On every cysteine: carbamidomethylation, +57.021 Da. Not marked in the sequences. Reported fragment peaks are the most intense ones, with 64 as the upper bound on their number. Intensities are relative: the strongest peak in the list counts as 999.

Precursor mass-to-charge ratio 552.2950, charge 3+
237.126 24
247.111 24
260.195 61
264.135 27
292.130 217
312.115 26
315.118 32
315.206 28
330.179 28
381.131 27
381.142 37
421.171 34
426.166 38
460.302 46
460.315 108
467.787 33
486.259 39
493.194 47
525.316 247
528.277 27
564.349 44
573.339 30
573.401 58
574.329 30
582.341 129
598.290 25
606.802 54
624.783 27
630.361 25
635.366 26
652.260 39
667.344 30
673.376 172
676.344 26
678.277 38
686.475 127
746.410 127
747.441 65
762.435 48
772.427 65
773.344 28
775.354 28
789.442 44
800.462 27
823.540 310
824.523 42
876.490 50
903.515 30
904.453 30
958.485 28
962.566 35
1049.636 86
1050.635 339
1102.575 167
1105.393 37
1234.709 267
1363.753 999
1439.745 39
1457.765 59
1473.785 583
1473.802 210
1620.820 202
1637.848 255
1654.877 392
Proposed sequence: YQEANPEHLISLLK - very high
Chemical formula: C75H119N19O23; Theoretical neutral mass: 1653.8726 Da; Mass error: -5.7 ppm; Intensity explained: 55%; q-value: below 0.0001; Measured neutral mass: 1653.863 Da; Residues the ladder does not order: P6-E7, S11-L12, L13-K14
Ions assigned: y12 1363.753; precursor 1654.877; y7 823.540; y11 1234.709; y9²⁺ 525.316; b2 292.130; y13-H2O 1473.802; y12-H2O²⁺ 673.376; y10²⁺ 582.341; y6 686.475; y13²⁺ 746.410; y4 460.315; y9 1049.636; y2 260.195; y5 573.401; b3 421.171; y8-H2O²⁺ 467.787; y10-H2O²⁺ 573.339; a2 264.135; b10²⁺ 598.290

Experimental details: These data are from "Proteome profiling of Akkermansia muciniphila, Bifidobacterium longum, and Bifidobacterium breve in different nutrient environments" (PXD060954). The sample originates from Akkermansia muciniphila ATCC BAA-835. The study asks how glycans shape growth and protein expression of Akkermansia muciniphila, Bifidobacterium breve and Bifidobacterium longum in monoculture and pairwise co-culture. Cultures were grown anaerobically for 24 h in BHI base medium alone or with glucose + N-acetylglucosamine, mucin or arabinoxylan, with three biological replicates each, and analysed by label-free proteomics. Experimental condition: strain: ATCC BAA-835; treatment: monoculture; medium: BHI base medium; material: cell pellet; time: 24 h. The protein sample was treated with trypsin for digestion. Spectra from timsTOF Pro.